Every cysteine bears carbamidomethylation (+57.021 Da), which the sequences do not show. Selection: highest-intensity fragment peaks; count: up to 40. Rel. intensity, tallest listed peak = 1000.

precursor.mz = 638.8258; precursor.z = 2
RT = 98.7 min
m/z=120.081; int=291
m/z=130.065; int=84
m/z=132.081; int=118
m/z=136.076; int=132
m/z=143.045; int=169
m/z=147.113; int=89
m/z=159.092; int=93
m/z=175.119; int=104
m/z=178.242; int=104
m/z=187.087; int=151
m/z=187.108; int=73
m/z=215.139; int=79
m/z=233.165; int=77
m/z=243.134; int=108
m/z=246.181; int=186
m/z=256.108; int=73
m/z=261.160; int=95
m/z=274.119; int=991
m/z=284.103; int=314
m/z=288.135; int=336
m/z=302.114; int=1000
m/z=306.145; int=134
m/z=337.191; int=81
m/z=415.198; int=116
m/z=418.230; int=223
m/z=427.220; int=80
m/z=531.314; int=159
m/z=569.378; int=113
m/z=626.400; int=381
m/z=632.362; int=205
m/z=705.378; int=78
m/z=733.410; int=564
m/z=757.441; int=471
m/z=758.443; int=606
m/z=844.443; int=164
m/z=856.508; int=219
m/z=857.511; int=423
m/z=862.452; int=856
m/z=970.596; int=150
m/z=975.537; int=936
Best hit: DWLETTLGDVK, secure, 99%
Molecular formula: C57H89N13O20
Bond coverage: 8 of 10
Measured neutral mass: 1275.637 Da
Residues whose order the peaks leave open: D1-W2, G8-D9
Assignments: 147.113: y1 | 246.181: y2 | 418.230: y4 | 531.314: y5 | 632.362: y6 | 733.410: y7 | 862.452: y8 | 975.537: y9 | 302.114: b2 | 415.198: b3 | 844.443: y8-18 | 284.103: b2-18 | 274.119: a2 | 215.139: internal-TL | 243.134: internal-LE | 159.092: imm W
Apparently also in the isolation window: ASFLVMGPLLAR [z=2] - 175.119: y1 | 306.145: b3 | 569.378: y5 | 626.400: y6 | 757.441: y7 | 856.508: y8

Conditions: The sample comes from Moorella thermoacetica ATCC 39073. Digestion was done with trypsin. Instrument: Orbitrap Fusion Lumos; fragmentation: HCD.